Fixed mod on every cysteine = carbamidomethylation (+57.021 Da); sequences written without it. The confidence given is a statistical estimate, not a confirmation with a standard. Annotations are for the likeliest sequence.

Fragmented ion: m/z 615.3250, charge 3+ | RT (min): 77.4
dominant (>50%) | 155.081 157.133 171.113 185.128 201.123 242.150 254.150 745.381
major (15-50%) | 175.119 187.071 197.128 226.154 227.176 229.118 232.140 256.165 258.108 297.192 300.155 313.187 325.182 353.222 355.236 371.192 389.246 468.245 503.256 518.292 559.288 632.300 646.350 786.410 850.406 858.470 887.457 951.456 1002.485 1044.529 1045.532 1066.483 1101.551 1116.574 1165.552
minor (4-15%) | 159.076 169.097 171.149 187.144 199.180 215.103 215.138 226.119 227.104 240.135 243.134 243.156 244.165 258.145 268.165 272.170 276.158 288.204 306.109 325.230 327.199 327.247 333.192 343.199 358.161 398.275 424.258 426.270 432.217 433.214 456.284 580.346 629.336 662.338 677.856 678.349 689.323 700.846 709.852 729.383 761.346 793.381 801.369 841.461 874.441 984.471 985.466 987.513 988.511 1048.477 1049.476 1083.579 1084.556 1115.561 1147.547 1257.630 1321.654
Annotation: 175.12 y1 +R, 288.20 y2 +I, 389.25 y3 +T, 518.29 y4 +E, 646.35 y5 +Q, 793.38 y6 +M[Oxidation], 850.41 y7 +G, 951.46 y8 +T, 1066.48 y9 +D, 1165.55 y10 +V, 1321.65 y12 +GV, 709.85 y13^2 +P, 171.11 b2 +AV, 242.15 b3 +A, 355.24 b4 +L, 426.27 b5 +A, 580.35 b7 +PG, 786.41 y7-64, 887.46 y8-64, 1002.49 y9-64, 1048.48 y9-18, 1101.55 y10-64, 1147.55 y10-18, 677.86 y13-64^2, 700.85 y13-18^2, 398.28 a5, 226.12 internal-APG, 254.15 internal-PGV, 256.17 internal-ALA, 468.25 internal-PGVVD, 1049.48 y9-18 M+1
Sequence: AVALAPGVVDTGM[Oxidation]QETIR
Estimated probability: 99%
Precursor error: +1.2 ppm; Intensity explained: 41%; Bond coverage: 16 of 17; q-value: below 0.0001; From protein: Short-chain alcohol dehydrogenases SDR (Rmet_1035, Q1LPK5); Organism: Cupriavidus metallidurans; Measured neutral mass: 1842.953 Da; Order taken from the database: A1-V2
Apparently also in the isolation window: LAGELLEAAEGR (2+, m/z 614.83): 185.13 b2, 232.14 y2, 371.19 b4, 432.22 y4, 503.26 y5, 632.30 y6, 745.38 y7, 858.47 y8, 987.51 y9, 1044.53 y10

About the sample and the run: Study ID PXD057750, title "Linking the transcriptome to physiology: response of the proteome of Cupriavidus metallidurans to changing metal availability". Sample species: Cupriavidus metallidurans CH34. Experimental condition: medium: Tris-buffered mineral salt medium with sodium gluconate. The digesting enzyme was trypsin. Recorded with HCD fragmentation (instrument: Orbitrap Exploris 480).